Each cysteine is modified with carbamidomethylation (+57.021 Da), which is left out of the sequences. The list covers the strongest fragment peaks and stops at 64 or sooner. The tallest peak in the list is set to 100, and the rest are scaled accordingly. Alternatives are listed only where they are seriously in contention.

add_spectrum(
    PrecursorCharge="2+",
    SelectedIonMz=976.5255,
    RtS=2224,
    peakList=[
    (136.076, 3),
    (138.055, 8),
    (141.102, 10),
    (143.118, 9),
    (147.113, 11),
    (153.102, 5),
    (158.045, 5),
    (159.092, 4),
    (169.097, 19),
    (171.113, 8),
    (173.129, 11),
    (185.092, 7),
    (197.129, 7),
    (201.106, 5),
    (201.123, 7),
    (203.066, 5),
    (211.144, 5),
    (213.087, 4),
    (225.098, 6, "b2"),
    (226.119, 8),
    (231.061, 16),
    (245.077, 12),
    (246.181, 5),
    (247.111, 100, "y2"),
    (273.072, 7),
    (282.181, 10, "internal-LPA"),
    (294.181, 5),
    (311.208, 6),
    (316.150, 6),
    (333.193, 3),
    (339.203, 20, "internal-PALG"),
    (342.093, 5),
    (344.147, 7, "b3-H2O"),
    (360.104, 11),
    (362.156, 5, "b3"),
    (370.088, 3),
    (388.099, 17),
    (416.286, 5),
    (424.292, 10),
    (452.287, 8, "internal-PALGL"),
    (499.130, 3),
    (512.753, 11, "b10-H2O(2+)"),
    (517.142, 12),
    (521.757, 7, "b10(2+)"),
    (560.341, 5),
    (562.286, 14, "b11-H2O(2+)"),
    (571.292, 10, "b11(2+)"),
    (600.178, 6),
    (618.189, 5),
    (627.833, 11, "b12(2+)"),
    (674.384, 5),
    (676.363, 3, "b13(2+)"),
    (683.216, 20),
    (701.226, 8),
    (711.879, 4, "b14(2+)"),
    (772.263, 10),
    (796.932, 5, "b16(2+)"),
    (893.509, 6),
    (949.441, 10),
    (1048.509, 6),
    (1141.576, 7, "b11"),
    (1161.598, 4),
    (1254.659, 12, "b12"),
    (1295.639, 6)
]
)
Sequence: SHHPPQGTVTVLPALGLPM (very high, 99%)
Explained intensity: 40% | Backbone bonds with an ion: 9 of 18

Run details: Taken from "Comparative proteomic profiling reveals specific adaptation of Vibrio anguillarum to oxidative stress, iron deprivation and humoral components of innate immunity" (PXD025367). The study examines how the fish pathogen Vibrio anguillarum adapts its proteome to conditions mimicking vibriosis: growth phase, oxidative stress, iron limitation and exposure to salmon serum (complement). Cell pellets and secretomes were profiled by label-free proteomics. Conditions of this sample: organism: Vibrio anguillarum. Cleavage enzyme: trypsin. How were the spectra acquired? On Q Exactive, using HCD.